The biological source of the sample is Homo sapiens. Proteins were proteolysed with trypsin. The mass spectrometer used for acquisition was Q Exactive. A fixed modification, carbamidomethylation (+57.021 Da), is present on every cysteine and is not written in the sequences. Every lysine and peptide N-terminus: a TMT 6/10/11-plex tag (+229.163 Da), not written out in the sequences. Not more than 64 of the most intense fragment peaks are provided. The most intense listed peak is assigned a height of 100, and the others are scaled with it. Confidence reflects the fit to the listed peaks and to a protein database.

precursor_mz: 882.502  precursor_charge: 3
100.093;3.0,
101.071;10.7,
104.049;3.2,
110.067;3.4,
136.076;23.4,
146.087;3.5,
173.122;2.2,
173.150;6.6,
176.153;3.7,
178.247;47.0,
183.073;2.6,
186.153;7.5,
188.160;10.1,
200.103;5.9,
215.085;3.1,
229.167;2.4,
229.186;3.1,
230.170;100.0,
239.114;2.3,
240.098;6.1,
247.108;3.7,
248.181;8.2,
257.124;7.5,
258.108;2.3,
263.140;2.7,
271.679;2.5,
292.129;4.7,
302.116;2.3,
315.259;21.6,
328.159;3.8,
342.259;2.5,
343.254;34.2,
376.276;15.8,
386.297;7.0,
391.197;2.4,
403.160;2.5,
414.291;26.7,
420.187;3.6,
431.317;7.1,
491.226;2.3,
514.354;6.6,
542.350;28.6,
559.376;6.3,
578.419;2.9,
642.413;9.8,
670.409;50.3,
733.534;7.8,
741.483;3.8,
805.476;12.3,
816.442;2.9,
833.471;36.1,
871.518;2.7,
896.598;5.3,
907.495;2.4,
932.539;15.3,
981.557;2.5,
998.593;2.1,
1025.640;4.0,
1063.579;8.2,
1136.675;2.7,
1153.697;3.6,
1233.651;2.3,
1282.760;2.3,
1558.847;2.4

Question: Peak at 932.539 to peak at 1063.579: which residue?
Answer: The two peaks differ by 131.040; this matches methionine (M), residue mass 131.040.

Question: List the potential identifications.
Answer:
1) LAQQYVMTSLQQEYKK - 0.99

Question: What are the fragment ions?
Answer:
  101.071 immonium Q
  136.076 immonium Y
  200.103 int(AQ)
  230.170 whole tag
  240.098 int(QE-H2O)
  257.124 int(QQ)
  258.108 int(QE)
  263.140 int(YV)
  292.129 int(QY)
  315.259 a1
  328.159 int(AQQ)
  343.254 b1
  376.276 y1
  386.297 a2
  391.197 int(QYV)
  414.291 b2
  420.187 int(QQY)
  491.226 int(AQQY)
  514.354 a3
  542.350 b3
  642.413 a4
  670.409 b4
  733.534 y2
  805.476 a5
  816.442 b5-NH3
  833.471 b5
  896.598 y3
  932.539 b6
  1025.640 y4
  1063.579 b7
  1136.675 y5-NH3
  1153.697 y5
  1233.651 b9-H2O

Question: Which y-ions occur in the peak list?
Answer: y1, y2, y3, y4 and y5.

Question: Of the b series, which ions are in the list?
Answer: b1, b2, b3, b4, b5, b6 and b7.

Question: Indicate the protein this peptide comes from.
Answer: Focal adhesion kinase 1 (PTK2, Q05397), residues 1003 to 1018.